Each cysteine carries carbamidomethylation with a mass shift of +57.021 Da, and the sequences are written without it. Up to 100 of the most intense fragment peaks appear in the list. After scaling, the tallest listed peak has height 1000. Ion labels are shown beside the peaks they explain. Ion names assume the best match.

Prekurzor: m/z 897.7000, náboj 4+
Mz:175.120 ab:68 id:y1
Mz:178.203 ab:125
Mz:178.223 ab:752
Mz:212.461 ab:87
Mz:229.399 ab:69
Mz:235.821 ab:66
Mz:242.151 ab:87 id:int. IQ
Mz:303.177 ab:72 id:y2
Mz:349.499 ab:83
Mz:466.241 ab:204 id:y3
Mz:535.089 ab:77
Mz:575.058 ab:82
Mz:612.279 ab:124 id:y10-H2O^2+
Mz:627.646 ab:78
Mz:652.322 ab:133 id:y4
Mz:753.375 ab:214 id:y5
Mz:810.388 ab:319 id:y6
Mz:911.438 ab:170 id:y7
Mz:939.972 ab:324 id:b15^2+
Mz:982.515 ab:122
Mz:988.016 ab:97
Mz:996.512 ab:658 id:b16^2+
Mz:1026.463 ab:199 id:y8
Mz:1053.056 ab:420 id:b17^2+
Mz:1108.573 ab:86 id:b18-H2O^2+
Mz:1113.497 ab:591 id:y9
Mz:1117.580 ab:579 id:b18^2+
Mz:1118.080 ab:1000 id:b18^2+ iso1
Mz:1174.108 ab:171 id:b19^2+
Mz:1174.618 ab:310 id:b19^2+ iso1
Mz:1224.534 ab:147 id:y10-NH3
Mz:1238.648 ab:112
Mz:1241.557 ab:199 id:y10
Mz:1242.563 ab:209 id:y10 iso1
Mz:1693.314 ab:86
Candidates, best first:
* VFSVTHIK[+114.0429]TIHQEDELIEIQSDTGTWYQR (prob. 0.99)
Elemental formula: C159H243N43O52; Calculated mass: 3586.7692 Da; Intensity explained: 77%; Cleavages seen: 14 of 28; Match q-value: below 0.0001; Source protein: Synaptic vesicle glycoprotein 2A (SV2A, Q7L0J3); Protein positions: 391-419; Species: Homo sapiens; Residues whose order the peaks leave open: V1-E15

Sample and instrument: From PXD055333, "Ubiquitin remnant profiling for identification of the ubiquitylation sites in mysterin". Sample origin: Homo sapiens. enzyme=trypsin. MS2 spectra: HCD, acquired on Orbitrap Fusion Lumos.